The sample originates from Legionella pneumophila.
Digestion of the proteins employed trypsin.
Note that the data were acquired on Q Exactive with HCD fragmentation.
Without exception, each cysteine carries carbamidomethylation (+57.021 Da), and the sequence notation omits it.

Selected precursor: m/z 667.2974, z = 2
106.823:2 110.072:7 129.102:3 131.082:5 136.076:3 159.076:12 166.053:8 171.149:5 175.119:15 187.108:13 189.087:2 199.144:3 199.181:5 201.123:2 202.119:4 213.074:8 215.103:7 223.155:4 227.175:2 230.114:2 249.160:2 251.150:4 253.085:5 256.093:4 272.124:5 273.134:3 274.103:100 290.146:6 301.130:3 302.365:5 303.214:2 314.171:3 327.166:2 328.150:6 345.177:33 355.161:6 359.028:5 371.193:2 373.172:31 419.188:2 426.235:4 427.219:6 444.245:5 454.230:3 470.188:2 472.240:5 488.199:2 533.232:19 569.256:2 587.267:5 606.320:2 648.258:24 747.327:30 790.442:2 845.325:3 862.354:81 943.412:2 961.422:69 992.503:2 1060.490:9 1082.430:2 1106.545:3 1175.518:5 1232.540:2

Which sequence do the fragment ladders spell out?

In neutral form, the 2+ precursor at m/z 667.2974 has a mass of 1332.580 Da.

Stepping through the y ions from the C-terminus, beginning from water plus a proton (19.018):
y1 175.119: +156.101 = R
y2 290.146: +115.027 = D
y3 419.188: +129.042 = E
y4 533.232: +114.044 = N
y5 648.258: +115.026 = D
y6 747.327: +99.069 = V
y7 862.354: +115.027 = D
y8 961.422: +99.068 = V
y9 1060.490: +99.068 = V
y10 1175.518: +115.028 = D
y11 1232.540: +57.022 = G
MH+ exceeds the last y ion by 101.05, corresponding to T

With a proton (1.007) as the starting point, the b ladder from the N-terminus reads:
b2 159.076: +158.069 = possibly A + S, or G + T (order not shown)
b3 274.103: +115.027 = D
b4 373.172: +99.069 = V
b5 472.240: +99.068 = V
b6 587.267: +115.027 = D

Assigned peptide TGDVVDVDNEDR, theoretical mass 1332.579 Da.

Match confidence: confident
Ions assigned:
- 175.119: y(1)
- 290.146: y(2)
- 419.188: y(3)
- 533.232: y(4)
- 648.258: y(5)
- 747.327: y(6)
- 862.354: y(7)
- 961.422: y(8)
- 1060.490: y(9)
- 1175.518: y(10)
- 1232.540: y(11)
- 159.076: b(2)
- 274.103: b(3)
- 373.172: b(4)
- 472.240: b(5)
- 587.267: b(6)
- 845.325: y(7)-NH3
- 943.412: y(8)-H2O
- 256.093: b(3)-H2O
- 355.161: b(4)-H2O
- 454.230: b(5)-H2O
- 569.256: b(6)-H2O
- 131.082: a(2)
- 345.177: a(4)
- 444.245: a(5)
- 171.149: internal-VV-CO
- 187.108: internal-DV-CO
- 199.144: internal-VV
- 215.103: internal-DV
- 272.124: internal-GDV
- 314.171: internal-DVV
- 371.193: internal-GDVV